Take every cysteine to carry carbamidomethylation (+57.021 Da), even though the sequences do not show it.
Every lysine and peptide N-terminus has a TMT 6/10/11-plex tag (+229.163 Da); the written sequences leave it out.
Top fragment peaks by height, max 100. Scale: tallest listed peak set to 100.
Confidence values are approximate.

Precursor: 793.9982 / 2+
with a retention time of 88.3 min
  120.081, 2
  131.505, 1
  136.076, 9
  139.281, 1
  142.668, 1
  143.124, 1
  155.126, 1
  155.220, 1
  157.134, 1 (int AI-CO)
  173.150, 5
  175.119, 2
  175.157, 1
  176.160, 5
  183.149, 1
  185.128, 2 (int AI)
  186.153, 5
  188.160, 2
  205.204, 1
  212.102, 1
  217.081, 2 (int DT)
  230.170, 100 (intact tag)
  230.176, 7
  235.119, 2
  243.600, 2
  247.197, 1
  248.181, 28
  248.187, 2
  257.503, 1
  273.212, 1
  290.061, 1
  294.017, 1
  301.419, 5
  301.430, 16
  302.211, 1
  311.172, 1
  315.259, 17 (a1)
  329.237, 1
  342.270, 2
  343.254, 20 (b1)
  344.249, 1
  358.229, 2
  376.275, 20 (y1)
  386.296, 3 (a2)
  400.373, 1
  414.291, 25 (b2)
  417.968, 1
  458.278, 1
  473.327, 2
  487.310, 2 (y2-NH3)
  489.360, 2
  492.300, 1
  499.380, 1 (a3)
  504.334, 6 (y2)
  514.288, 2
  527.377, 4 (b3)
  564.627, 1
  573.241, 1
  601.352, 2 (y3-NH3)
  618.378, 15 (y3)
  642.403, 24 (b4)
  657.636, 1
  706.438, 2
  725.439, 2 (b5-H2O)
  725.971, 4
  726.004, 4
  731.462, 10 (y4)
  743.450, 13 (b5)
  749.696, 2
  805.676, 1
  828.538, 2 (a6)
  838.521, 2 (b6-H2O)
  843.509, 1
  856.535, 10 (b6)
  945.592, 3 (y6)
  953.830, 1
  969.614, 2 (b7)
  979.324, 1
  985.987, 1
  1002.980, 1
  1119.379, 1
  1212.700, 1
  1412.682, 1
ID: IAIDTIINQK
Estimated confidence: 0.80
Next best: IAIDTILNQK (prob. 0.15)
I/L variants: identical fragment masses.
Observed mass: 1585.982 Da

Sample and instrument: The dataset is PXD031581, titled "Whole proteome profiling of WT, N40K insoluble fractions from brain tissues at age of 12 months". Sample organism: Mus musculus. Sample details: run type: fraction series; material: hippocampus; time: 12 months of age; extract: RIPA-insoluble fraction (8 M urea, 2% SDS); tmt mix: wild type and N40K transgenic; fraction: 28. Proteolysis: trypsin. Run on Q Exactive HF, fragmented with HCD.